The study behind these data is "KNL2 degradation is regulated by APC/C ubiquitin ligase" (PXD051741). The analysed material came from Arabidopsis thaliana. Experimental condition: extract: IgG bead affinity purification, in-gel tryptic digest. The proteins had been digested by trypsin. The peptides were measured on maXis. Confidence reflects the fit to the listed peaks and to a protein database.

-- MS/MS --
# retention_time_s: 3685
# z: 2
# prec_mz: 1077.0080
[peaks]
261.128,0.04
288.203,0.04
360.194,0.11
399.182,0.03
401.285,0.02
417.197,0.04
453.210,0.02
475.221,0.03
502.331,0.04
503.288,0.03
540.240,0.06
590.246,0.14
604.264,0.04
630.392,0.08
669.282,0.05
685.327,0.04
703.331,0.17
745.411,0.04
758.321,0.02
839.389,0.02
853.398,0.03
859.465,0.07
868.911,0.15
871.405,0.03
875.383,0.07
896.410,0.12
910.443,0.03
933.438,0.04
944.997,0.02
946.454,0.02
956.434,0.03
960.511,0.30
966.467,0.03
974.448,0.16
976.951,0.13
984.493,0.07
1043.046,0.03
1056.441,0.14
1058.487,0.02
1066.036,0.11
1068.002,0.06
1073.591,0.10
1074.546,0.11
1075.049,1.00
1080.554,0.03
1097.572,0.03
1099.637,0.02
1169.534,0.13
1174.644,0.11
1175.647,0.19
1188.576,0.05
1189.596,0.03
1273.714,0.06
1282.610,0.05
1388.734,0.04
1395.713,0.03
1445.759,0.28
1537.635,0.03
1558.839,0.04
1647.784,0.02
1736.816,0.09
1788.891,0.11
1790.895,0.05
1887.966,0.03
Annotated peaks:
453.210,y3
540.240,y4
669.282,y5
839.389,y7
896.410,y8
1056.441,y9
1169.534,y10
1282.610,y11
1736.816,y15
868.911,y15++
933.438,y16++
976.951,y17++
417.197,b4
758.321,b7
871.405,b8
984.493,b9
1097.572,b10
853.398,b8-H2O
1068.002,p-H2O++
Possible sequences:
1) TVSEPEDLLLC(+57.02)GGLESYDR (99%)
Modifications: carbamidomethylation on C11
Calculated monoisotopic mass: 2151.9994 Da
Intensity explained: 24%
Bond coverage: 12 of 18
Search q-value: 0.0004
Measured neutral mass: 2152.001 Da
Termini: one end was not made by the enzyme
Order not fixed by the main ion series: T1-V2, P5-D7, G13-L14, Y17-R19